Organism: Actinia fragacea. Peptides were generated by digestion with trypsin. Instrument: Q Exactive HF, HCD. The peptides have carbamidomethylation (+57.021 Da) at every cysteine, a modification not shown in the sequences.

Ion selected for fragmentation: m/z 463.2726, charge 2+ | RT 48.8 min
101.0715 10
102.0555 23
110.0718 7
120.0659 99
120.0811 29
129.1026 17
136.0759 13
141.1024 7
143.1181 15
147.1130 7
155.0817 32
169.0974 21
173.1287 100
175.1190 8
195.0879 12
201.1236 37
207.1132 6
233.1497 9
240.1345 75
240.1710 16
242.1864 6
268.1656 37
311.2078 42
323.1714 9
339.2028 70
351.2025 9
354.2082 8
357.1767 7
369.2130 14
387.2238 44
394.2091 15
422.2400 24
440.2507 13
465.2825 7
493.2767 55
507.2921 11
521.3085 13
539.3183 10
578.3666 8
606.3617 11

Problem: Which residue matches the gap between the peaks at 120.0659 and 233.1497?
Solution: The peaks are 113.0838 apart, matching leucine or isoleucine (L/I) with residue mass 113.0841.

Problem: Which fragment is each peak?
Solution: y1 (120.07), y2 (233.15), y4 (387.22), b2 (201.12), b4 (369.21), b5 (440.25), b6 (539.32), y1-H2O (102.06), b4-H2O (351.20), b5-H2O (422.24), b6-H2O (521.31), a2 (173.13), int. PA-CO (141.10), int. PG (155.08), int. PA (169.10), int. PAA (240.13), int. VPA (268.17), int. VPAA (339.20), int. PAAVPG (493.28)

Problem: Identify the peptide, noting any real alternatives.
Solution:
#1 TVPAAVPGIT (99%)

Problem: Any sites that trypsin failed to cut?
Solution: None were missed.